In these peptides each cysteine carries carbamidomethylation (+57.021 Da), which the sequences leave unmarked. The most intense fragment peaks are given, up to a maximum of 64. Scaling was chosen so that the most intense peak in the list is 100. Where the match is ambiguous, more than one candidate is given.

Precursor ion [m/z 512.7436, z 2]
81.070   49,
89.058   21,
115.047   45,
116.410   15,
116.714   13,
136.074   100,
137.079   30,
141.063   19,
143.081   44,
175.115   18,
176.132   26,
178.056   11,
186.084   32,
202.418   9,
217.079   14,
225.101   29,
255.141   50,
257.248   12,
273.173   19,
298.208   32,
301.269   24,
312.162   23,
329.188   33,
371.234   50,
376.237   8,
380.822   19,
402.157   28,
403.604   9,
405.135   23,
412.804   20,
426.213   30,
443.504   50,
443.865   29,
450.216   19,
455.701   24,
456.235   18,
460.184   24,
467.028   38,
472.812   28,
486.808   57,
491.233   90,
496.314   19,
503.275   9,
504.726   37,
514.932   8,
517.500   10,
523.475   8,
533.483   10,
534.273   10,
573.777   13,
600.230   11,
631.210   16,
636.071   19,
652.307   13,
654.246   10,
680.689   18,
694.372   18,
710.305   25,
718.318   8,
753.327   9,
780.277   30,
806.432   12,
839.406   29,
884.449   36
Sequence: unknown
Measured neutral mass: 1023.473 Da

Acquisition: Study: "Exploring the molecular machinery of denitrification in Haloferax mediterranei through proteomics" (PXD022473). Material from Haloferax mediterranei ATCC 33500 was analysed. Experimental condition: strain: R-4 (ATCC 33500); material: membrane fraction (detergent micelles); genotype: wild type; treatment: anaerobic with 50 mM nitrate (denitrifying); time: 6 days anaerobic incubation; medium: 20% salt water with 0.5% yeast extract; extract: Triton X-100 solubilised membrane proteins; method: reversed-phase peptide LC, positive ESI QTOF, Auto MS/MS. Protein digestion was performed with trypsin. Fragmentation mode: CID.